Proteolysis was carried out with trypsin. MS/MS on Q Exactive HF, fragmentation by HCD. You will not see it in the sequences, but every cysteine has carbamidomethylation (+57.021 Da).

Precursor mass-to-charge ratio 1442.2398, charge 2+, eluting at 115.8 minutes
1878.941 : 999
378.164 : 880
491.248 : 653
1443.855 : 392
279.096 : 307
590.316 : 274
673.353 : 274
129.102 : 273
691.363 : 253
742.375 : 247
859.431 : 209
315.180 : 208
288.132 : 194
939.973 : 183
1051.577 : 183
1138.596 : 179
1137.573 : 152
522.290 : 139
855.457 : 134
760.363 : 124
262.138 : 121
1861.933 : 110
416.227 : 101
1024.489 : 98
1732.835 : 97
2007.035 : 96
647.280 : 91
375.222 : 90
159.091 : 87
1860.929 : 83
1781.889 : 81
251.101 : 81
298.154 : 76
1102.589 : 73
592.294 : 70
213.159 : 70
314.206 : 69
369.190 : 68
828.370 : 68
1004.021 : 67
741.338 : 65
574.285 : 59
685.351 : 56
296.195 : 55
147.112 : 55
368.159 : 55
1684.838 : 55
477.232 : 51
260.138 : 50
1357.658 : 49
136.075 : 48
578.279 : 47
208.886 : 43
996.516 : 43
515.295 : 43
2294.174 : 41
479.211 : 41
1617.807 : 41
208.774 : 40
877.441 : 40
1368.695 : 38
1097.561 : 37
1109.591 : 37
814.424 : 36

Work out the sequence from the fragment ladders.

Precursor record: m/z 1442.2398 | charge 2+ | neutral mass 2882.465 Da.

y-ion series, C-terminus onward, starting at 19.018 (water plus a proton):
y1 147.112: +128.094 = K
y2 262.138: +115.026 = D
y3 375.222: +113.084 = L/I
y4 522.290: +147.068 = F
y5 685.351: +163.061 = Y
y6 742.375: +57.024 = G
y7 855.457: +113.082 = L/I
y9 1051.577: +196.120 = a mass that would fit P + V
y(n) 1368.695: +317.118 = a mass that would fit M + W
y(n) 1684.838: +316.143 = a mass that would fit C(+57.02) + R
y(n) 1781.889: +97.051 = P
y(n) 1878.941: +97.052 = P
y(n) 2007.035: +128.094 = K
y(n) 2294.174: +287.139 = a mass that would fit M + R, or T + W
From the final y ion to the full peptide (MH+): 589.30 = an open gap

The b series goes from the N-terminus, and its starting value is a proton (1.007):
b2 279.096: +278.089 = a mass that would fit D + Y, or M + M(+15.99)
b3 378.164: +99.068 = V
b4 491.248: +113.084 = L/I
b5 590.316: +99.068 = V
b6 691.363: +101.047 = T
b7 877.441: +186.078 = W
b9 1102.589: +225.148 = a mass that would fit K + P

Together the steps give [278.089 Da]VLVTWKPP[316.143 Da][317.118 Da][196.120 Da]LGYFLDK, with each open stretch written as its mass. L = Leu or Ile.

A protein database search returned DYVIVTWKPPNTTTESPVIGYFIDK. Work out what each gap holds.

278.089 Da is DY, whose residues add up to 278.090.
316.143 Da is NTT, whose residues add up to 316.138.
317.118 Da is TES, whose residues add up to 317.122.
196.120 Da is PV, whose residues add up to 196.121.
Total: 2882.474 Da calculated, 2882.465 Da from the precursor.

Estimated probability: 0.99
Interpreted peaks: 1878.941 is y17, 378.164 is b3, 491.248 is b4, 279.096 is b2, 590.316 is b5, 673.353 is b6-H2O, 129.102 is y1-H2O, 691.363 is b6, 742.375 is y6, 859.431 is b7-H2O, 315.180 is int(WK), 288.132 is int(TW), 939.973 is y17^2+, 1051.577 is y9, 522.290 is y4, 855.457 is y7, 262.138 is y2, 1861.933 is y17-H2O isotope, 416.227 is int(TWK), 2007.035 is y18, 375.222 is y3, 159.091 is W immonium, 1860.929 is y17-H2O, 1781.889 is y16, 251.101 is a2, 1102.589 is b9, 213.159 is int(VI), 314.206 is int(IVT), 1004.021 is y18^2+, 685.351 is y5, 296.195 is int(IVT-H2O), 147.112 is y1, 368.159 is int(GYF), 1684.838 is y15, 260.138 is int(TW-CO), 136.075 is Y immonium, 515.295 is int(VTWK), 2294.174 is y20, 877.441 is b7, 1368.695 is y12